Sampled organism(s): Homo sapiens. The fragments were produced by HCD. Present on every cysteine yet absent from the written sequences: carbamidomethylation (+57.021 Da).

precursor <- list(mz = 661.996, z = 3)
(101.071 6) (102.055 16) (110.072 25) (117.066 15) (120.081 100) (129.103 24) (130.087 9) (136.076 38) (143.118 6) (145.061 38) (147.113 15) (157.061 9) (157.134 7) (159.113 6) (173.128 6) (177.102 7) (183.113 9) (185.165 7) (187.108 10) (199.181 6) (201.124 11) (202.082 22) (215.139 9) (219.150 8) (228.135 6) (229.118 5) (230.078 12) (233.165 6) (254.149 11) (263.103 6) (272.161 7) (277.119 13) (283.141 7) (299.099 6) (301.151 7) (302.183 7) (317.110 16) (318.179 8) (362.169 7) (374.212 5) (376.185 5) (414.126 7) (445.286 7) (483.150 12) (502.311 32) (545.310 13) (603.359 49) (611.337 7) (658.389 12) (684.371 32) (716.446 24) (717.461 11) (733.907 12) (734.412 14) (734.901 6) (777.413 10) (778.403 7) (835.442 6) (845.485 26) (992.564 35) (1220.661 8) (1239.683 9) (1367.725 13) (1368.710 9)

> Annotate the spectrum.
147.113 -> y_1, 445.286 -> y_4, 502.311 -> y_5, 603.359 -> y_6, 302.183 -> y_6++, 716.446 -> y_7, 845.485 -> y_8, 1220.661 -> y_11, 1367.725 -> y_12, 684.371 -> y_12++, 733.907 -> y_13++, 145.061 -> b_2, 202.082 -> b_3, 317.110 -> b_4, 129.103 -> y_1-H2O, 130.087 -> y_1-NH3, 299.099 -> b_4-H2O, 414.126 -> b_5-NH3, 117.066 -> a_2, 159.113 -> int. SV-CO, 187.108 -> int. SV, 201.124 -> int. DI-CO, 215.139 -> int. LT, 229.118 -> int. DI, 230.078 -> int. DN, 254.149 -> int. LTG-H2O, 263.103 -> int. FD, 272.161 -> int. LTG, 277.119 -> int. FE, 283.141 -> int. NSV-H2O, 301.151 -> int. NSV, 362.169 -> int. VFD, 376.185 -> int. FDI, 102.055 -> E immonium, 120.081 -> F immonium, 734.412 -> y_13++ 13C

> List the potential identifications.
SGGDNSVFDIFELTGAARK - 0.99